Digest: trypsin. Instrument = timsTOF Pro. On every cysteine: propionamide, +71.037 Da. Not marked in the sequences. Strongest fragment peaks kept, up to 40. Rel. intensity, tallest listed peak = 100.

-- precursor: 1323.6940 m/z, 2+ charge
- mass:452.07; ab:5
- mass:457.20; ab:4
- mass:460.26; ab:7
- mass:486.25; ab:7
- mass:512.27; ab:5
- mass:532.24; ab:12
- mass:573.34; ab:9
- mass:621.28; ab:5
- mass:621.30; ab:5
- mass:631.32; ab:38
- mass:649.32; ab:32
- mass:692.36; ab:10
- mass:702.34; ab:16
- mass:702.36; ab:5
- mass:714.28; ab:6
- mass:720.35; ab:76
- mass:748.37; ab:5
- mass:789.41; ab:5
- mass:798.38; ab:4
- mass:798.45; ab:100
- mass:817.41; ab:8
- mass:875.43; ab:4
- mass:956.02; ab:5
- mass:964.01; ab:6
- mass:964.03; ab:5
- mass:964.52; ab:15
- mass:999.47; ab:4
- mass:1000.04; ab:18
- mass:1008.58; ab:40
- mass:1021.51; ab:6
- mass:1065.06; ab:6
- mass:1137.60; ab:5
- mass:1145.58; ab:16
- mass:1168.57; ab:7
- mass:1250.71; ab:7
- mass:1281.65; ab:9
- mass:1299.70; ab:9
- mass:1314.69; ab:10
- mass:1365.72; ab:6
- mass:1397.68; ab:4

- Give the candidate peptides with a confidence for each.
  VASVYEAPGFFLDLEPIPGALDAVR
Reliability: 99%

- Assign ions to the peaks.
  y4: 460.26
y5 +L: 573.34
y8 +PGA: 798.45
y10 +PI: 1008.58
y12 +LE: 1250.71
y13 +D: 1365.72
y18^2+: 964.03
y21^2+ +YEA: 1145.58
b6: 649.32
b7 +A: 720.35
b8 +P: 817.41
b10 +GF: 1021.51
b11 +F: 1168.57
b12 +L: 1281.65
b6-H2O: 631.32
b7-H2O: 702.34
a7: 692.36
p-H2O^2+: 1314.69

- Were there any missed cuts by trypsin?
  Count: 0.

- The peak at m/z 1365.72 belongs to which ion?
  m/z 1365.72 represents y13, namely the last 13 residues (DLEPIPGALDAVR), charge 1+.

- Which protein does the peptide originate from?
  5'(3')-deoxyribonucleotidase, cytosolic type (NT5C, Q8TCD5), residues 61 to 85.

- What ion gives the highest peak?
  m/z 798.45 is labelled y8, which refers to the last 8 residues (PGALDAVR), charge 1+.